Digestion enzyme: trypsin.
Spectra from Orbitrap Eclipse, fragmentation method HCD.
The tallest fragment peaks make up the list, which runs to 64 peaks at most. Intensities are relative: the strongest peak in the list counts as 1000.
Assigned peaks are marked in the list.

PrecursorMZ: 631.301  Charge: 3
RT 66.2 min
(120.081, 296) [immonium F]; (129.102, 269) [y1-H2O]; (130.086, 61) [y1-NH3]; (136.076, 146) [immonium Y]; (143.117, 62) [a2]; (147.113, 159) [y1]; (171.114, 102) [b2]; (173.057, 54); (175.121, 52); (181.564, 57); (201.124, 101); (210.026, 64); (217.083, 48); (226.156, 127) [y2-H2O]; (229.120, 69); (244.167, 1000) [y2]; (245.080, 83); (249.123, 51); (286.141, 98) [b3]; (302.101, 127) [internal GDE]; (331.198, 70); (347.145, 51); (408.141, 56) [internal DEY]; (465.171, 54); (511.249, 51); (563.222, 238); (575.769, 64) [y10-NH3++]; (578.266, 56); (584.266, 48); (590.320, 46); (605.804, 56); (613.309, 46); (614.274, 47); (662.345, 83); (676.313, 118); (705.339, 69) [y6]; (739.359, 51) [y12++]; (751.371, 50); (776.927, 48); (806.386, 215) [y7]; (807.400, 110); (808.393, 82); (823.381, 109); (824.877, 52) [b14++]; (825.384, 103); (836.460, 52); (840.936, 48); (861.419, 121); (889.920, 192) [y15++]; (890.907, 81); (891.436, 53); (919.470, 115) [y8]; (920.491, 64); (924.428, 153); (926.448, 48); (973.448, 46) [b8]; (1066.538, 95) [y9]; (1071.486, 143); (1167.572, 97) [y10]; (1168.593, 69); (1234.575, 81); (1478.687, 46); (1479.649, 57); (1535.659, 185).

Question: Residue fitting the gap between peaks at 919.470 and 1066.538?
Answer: The difference is 147.068, which corresponds to phenylalanine (F), residue mass 147.068.

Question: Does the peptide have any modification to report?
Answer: The answer is no.

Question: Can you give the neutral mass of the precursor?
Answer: From (m/z − 1.00728) × 3 we get 1890.881 Da.

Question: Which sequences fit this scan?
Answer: IGDEYFTFITDCKDPK
Estimated confidence: 99%

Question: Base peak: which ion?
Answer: The identity of the m/z 244.167 peak is y2: the last 2 residues (PK), charge 1+.